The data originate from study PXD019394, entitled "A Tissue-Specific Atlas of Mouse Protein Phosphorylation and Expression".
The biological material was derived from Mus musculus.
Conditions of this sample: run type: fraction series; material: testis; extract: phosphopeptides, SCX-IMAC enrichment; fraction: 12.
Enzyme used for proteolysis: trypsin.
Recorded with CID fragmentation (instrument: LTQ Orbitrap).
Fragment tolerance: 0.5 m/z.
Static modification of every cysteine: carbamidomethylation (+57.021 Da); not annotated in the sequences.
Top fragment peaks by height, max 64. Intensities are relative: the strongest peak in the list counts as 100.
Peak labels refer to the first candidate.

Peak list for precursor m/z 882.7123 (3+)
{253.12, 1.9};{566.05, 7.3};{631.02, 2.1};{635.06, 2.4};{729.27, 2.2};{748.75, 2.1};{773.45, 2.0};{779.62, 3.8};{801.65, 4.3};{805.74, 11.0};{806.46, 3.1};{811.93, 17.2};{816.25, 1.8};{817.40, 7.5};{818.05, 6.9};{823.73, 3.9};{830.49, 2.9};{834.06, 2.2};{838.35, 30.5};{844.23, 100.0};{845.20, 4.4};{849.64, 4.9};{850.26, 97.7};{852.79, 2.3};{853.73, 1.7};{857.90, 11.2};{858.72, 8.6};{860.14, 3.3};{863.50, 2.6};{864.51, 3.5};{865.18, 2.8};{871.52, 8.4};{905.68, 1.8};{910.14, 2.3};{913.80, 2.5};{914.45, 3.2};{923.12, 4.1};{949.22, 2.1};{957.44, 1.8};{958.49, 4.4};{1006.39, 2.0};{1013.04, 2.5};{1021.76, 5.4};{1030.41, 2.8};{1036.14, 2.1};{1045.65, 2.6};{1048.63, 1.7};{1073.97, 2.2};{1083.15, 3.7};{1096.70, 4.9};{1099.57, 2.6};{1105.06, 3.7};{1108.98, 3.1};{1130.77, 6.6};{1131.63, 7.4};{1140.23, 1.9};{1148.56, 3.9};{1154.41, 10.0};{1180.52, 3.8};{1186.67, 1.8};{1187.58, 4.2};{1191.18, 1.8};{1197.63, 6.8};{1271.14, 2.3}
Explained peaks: 1130.77 [y10] | 923.12 [y16²⁺] | 1006.39 [y17²⁺ +S(ph)] | 1154.41 [y19²⁺ +S(ph)Q] | 1197.63 [y20²⁺ +S] | 844.23 [y21³⁺ +H] | 253.12 [b2 +DH] | 635.06 [b5 +SS(ph)Q] | 1105.06 [y19-H3PO4²⁺] | 1148.56 [y20-H3PO4²⁺] | 811.93 [y21-H3PO4³⁺] | 1045.65 [b18-H3PO4²⁺] | 850.26 [precursor-H3PO4³⁺]
Putative peptide: DHSS(ph)QS(ph)EEEVVEGEKEVEALKK
Est. probability: 65%
Close rivals: DHS(ph)SQS(ph)EEEVVEGEKEVEALKK [30%]
From protein: BCL2/adenovirus E1B 19 kDa protein-interacting protein 3-like (Bnip3l, Q9Z2F7) | Protein's organism: Mus musculus | Measured neutral mass: 2645.115 Da